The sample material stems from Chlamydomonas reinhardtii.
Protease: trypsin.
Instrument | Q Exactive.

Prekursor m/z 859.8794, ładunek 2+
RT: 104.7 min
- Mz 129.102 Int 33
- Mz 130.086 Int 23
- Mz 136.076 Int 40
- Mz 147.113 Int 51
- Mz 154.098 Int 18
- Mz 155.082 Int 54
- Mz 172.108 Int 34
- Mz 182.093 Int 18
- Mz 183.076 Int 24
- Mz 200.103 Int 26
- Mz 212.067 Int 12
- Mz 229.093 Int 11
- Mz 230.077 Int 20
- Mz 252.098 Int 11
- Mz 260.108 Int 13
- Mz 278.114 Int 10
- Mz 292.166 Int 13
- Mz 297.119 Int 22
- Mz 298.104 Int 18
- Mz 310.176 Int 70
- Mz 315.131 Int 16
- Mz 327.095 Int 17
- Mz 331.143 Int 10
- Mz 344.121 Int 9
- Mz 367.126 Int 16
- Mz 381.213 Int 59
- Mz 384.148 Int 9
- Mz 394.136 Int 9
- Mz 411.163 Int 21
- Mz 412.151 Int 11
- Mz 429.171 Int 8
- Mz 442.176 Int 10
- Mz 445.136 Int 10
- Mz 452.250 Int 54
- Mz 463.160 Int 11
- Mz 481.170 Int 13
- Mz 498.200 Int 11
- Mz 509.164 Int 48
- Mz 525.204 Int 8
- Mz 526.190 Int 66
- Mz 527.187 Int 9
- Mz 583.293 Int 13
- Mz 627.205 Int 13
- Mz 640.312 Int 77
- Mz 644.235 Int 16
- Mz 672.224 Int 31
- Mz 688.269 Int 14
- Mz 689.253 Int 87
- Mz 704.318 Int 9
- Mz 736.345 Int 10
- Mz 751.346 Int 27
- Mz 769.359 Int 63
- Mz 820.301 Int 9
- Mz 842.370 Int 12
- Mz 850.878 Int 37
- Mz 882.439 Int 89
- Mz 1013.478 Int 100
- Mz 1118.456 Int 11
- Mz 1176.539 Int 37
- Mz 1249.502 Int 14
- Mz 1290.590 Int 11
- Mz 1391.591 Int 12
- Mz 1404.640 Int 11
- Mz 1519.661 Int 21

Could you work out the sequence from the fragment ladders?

The precursor at m/z 859.8794, charge 2+, has a neutral mass of 1717.744 Da.

y ions, from the C-terminus, starting at water plus a proton (19.018):
y1 147.113: +128.095 = K
y2 310.176: +163.063 = Y
y3 381.213: +71.037 = A
y4 452.250: +71.037 = A
y5 583.293: +131.043 = M
y6 640.312: +57.019 = G
y7 769.359: +129.047 = E
y8 882.439: +113.080 = L/I
y9 1013.478: +131.039 = M
y10 1176.539: +163.061 = Y
y11 1290.590: +114.051 = N
y12 1404.640: +114.050 = N
y13 1519.661: +115.021 = D
From the final y ion to the whole peptide (MH+): 199.09 = perhaps A + Q (order unknown)

b ions in order from the N-terminus, measured from a proton (1.007):
b2 200.103: +199.096 = perhaps A + Q (order unknown)
b3 315.131: +115.028 = D
b4 429.171: +114.040 = N

From these steps alone: (199.096 Da)DNNYMLEGMAAYK. Read L as L or I.

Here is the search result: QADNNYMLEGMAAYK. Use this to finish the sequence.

QA accounts for the 199.096 gap (calc. 199.096).
Total: 1717.744 Da calculated, 1717.744 Da from the precursor.

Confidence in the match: 99%
Peak annotations:
1013.478 y9
882.439 y8
689.253 b6-NH3
640.312 y6
310.176 y2
526.190 b5-NH3
769.359 y7
381.213 y3
452.250 y4
147.113 y1
136.076 imm(Y)
1176.539 y10
850.878 precursor-H2O++
172.108 a2
129.102 y1-H2O
751.346 y7-H2O
200.103 b2
183.076 b2-NH3
130.086 y1-NH3
297.119 b3-H2O
411.163 b4-H2O
1519.661 y13
230.077 int. DN
182.093 b2-H2O
298.104 b3-NH3
315.131 b3
688.269 b6-H2O
1249.502 b11-H2O
260.108 int. GMA
292.166 y2-H2O
583.293 y5
229.093 int. NN
412.151 b4-NH3
1404.640 y12
1290.590 y11
1118.456 b10-H2O
331.143 int. GMAA
278.114 int. NY
820.301 b7-NH3
344.121 int. DNN
429.171 b4
525.204 b5-H2O